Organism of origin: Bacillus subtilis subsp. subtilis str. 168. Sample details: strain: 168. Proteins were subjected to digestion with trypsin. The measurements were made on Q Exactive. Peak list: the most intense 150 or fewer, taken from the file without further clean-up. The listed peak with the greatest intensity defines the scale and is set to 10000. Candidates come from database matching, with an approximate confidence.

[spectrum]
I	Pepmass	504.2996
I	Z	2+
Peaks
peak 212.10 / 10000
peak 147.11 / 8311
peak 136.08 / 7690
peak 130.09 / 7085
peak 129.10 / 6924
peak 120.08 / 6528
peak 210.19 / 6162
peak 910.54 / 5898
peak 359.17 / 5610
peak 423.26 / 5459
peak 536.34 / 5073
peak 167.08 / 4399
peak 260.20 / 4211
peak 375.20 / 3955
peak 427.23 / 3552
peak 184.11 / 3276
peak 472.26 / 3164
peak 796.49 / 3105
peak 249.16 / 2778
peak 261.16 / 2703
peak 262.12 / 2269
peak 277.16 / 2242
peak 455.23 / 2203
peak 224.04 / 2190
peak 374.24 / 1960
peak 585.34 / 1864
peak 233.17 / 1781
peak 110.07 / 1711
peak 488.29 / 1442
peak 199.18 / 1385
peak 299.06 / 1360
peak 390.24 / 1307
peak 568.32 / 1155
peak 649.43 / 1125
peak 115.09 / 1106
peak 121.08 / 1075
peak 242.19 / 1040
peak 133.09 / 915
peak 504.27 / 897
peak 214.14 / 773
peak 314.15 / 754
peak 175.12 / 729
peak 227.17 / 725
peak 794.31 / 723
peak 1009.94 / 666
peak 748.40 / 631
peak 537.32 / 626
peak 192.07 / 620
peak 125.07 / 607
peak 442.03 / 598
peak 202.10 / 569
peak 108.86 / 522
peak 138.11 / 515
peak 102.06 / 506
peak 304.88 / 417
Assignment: PNFIIYIK
Assignment confidence: confident, 99%
Formula: C51H78N10O11; Monoisotopic mass: 1006.5852 Da; Intensity explained: 79%; Protein match: Deoxyguanosine kinase (dgk, P37530); Measured neutral mass: 1006.585 Da; Order taken from the database: none
Labelled peaks: 147.11 is y1, 260.20 is y2, 423.26 is y3, 536.34 is y4, 649.43 is y5, 796.49 is y6, 910.54 is y7, 212.10 is b2, 359.17 is b3, 472.26 is b4, 585.34 is b5, 748.40 is b6, 129.10 is y1-H2O, 130.09 is y1-NH3, 242.19 is y2-H2O, 390.24 is y6-NH3++, 455.23 is b4-NH3, 568.32 is b5-NH3, 184.11 is a2, 199.18 is int(II-CO), 227.17 is int(II), 233.17 is int(FI-CO), 249.16 is int(IY-CO), 261.16 is int(FI), 262.12 is int(NF), 277.16 is int(IY), 374.24 is int(FII), 375.20 is int(NFI), 488.29 is int(NFII), 120.08 is F immonium, 136.08 is Y immonium, 121.08 is F immonium iso1